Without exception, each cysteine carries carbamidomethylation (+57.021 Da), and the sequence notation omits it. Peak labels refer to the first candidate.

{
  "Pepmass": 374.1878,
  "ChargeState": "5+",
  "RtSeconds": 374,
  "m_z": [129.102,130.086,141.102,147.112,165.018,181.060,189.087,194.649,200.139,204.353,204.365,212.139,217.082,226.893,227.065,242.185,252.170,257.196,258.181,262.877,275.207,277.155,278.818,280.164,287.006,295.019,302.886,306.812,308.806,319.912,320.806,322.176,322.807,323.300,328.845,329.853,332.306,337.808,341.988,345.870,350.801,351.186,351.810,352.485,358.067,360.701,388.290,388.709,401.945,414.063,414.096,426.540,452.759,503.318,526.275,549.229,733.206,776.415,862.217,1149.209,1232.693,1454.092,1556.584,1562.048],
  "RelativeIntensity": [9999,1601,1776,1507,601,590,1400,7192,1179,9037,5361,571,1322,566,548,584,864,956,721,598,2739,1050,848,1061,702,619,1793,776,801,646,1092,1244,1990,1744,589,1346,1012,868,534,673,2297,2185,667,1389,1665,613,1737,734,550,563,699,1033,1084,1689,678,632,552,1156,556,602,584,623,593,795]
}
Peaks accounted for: 147.112 is y1 +K | 275.207 is y2 +K | 388.290 is y3 +L | 194.649 is y3^2 | 503.318 is y4 +D | 776.415 is y7 +GSE | 388.709 is y7^2 | 452.759 is y8^2 +K | 526.275 is y9^2 +M(+15.99) | 351.186 is y9^3 | 129.102 is y1-H2O | 130.086 is y1-NH3 | 257.196 is y2-H2O | 258.181 is y2-NH3 | 200.139 is a2
Interpretation: NLKSEEDM(+15.99)KGSEDLKK
Estimated probability: 90%
Modified residues: oxidation on M8
Molecular formula: C76H131N21O31S
Calculated monoisotopic mass: 1865.9041 Da
Error: -0.8 ppm
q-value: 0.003
Source protein: Myoglobin (Mb, P04247)
Protein positions: 49-64
Species: Mus musculus

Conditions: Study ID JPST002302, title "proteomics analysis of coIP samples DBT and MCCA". The sample was obtained from Mus musculus. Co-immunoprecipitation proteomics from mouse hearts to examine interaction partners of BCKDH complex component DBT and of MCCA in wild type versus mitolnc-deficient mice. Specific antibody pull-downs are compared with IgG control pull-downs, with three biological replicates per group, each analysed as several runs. Sample conditions: genotype: wild type; treatment: IgG control pull-down. The peptides come from proteins digested with trypsin. Acquisition: HCD on Q Exactive.